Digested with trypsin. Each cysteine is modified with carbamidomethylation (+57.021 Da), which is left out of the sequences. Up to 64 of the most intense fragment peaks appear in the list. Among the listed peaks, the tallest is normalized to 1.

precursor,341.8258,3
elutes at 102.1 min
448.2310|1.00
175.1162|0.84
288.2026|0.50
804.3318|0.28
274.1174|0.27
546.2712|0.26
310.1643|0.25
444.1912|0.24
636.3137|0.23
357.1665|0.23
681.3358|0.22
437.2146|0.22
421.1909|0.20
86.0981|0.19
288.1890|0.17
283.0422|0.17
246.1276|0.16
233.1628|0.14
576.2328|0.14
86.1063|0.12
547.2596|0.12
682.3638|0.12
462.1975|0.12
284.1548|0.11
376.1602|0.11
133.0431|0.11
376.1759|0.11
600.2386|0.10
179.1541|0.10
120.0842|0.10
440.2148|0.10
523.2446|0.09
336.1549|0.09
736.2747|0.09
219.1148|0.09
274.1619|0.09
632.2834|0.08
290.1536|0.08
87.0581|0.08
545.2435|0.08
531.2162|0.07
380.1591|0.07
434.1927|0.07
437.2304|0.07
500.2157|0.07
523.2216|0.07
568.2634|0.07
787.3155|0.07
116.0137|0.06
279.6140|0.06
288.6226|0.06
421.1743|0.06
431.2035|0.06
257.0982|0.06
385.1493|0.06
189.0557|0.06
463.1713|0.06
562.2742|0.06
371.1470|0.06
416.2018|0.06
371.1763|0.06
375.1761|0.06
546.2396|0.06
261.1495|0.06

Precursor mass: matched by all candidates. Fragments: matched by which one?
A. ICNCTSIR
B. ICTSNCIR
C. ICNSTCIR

B, namely ICTSNCIR.

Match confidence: confident, 98%
Assignments:
86.0981 → immonium L/I
133.0431 → immonium C(cam)
175.1162 → y1
246.1276 → a2
274.1174 → b2
288.2026 → y2
336.1549 → parent-NH3^3+
375.1761 → b3
431.2035 → y3-NH3
444.1912 → b4-H2O
448.2310 → y3
462.1975 → b4
545.2435 → y4-NH3
562.2742 → y4
576.2328 → b5
632.2834 → y5-NH3
736.2747 → b6